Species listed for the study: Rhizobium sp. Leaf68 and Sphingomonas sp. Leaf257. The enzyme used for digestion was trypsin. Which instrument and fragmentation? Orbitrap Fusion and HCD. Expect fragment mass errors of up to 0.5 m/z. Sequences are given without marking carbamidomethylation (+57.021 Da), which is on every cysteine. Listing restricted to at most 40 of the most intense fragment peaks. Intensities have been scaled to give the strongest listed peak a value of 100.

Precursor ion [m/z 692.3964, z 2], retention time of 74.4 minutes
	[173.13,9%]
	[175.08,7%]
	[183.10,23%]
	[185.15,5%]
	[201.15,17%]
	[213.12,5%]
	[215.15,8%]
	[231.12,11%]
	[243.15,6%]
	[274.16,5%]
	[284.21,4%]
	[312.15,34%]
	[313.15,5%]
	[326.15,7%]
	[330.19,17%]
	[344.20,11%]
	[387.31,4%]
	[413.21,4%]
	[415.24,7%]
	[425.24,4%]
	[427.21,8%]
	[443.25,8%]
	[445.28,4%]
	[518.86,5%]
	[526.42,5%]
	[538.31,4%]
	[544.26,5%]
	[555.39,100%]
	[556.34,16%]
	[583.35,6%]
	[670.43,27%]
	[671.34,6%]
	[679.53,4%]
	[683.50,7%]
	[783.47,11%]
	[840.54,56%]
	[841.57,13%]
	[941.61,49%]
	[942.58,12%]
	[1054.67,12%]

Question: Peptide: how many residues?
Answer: It has 13 residues.

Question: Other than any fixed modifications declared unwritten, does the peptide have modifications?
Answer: None to report.

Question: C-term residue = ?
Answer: Arginine, symbol R.

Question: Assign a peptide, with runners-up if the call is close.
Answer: VTELTGLDPALVR (confidence 99%)

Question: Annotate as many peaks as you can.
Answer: {"175.08": "y1", "274.16": "y2", "387.31": "y3", "555.39": "y5", "670.43": "y6", "783.47": "y7", "840.54": "y8", "941.61": "y9", "1054.67": "y10", "201.15": "b2", "330.19": "b3", "443.25": "b4", "544.26": "b5", "538.31": "y5-NH3", "518.86": "y10-H2O²⁺", "183.10": "b2-H2O", "312.15": "b3-H2O", "425.24": "b4-H2O", "526.42": "b5-H2O", "583.35": "b6-H2O", "173.13": "a2", "415.24": "a4", "683.50": "precursor-H2O²⁺", "556.34": "y5 13C", "671.34": "y6 13C", "841.57": "y8 13C", "942.58": "y9 13C"}

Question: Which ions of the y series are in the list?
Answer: y1, y2, y3, y5, y6, y7, y8, y9 and y10.